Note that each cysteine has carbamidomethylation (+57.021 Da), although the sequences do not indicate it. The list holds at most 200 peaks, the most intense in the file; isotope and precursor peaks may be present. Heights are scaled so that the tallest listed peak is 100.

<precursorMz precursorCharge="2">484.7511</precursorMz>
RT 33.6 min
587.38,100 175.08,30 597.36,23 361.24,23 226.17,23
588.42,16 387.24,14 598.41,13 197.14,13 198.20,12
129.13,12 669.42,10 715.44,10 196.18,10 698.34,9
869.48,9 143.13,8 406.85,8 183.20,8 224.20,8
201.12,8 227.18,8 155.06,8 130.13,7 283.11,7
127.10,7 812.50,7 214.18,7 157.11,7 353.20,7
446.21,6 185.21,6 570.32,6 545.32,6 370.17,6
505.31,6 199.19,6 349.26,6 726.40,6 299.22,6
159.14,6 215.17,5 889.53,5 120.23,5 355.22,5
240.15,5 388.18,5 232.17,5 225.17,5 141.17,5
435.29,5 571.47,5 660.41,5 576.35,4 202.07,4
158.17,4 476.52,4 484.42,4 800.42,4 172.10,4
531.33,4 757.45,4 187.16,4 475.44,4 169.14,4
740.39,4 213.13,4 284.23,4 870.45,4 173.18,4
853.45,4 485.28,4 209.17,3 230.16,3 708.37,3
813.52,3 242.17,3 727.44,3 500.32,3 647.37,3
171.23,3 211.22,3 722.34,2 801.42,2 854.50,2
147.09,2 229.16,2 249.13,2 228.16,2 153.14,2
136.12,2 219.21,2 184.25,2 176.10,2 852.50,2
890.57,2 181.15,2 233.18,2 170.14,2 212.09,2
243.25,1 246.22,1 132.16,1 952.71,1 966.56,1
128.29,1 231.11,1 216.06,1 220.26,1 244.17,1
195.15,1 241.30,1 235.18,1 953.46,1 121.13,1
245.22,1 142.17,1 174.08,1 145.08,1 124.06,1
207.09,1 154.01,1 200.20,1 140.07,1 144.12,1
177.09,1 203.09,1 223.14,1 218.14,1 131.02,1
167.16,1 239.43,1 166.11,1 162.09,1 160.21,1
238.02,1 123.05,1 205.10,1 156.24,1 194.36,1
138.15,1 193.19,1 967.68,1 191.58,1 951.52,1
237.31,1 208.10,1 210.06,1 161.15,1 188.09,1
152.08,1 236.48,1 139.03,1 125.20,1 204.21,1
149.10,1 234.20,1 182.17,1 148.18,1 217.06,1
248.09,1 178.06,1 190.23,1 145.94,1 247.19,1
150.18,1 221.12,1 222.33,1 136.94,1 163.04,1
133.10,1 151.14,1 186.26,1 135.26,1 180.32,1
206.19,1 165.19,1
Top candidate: VGPQPEWR
Posterior probability: 99%
Other candidates: none
Mods: none
Theoretical neutral mass: 967.4876 Da
Bonds covered: 6 of 7
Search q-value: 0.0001
Organism: Mycolicibacterium smegmatis
Residues the ladder does not order: P5-E6
Annotation: 587.38 [y(4)] | 175.08 [y(1)] | 361.24 [y(2)] | 226.17 [a(3)] | 588.42 [y(4) iso1] | 129.13 [a(2)] | 715.44 [y(5)] | 698.34 [y(5)-NH3] | 869.48 [y(7)] | 406.85 [y(6) 2+] | 812.50 [y(6)] | 570.32 [y(4)-NH3] | 159.14 [imm W] | 870.45 [y(7) iso1] | 813.52 [y(6) iso1]

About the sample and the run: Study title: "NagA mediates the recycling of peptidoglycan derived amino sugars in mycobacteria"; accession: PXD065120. This sample is of Mycolicibacterium smegmatis origin. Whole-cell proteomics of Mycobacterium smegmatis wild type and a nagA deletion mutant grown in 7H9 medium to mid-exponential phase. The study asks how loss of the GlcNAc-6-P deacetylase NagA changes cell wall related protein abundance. Sample details: material: whole cells; medium: Middlebrook 7H9; time: mid-exponential phase (OD600 0.8); genotype: wild type. Digestion: trypsin. Measurements were performed with Orbitrap Fusion as the instrument. Fragment m/z values are accurate only to about 0.5.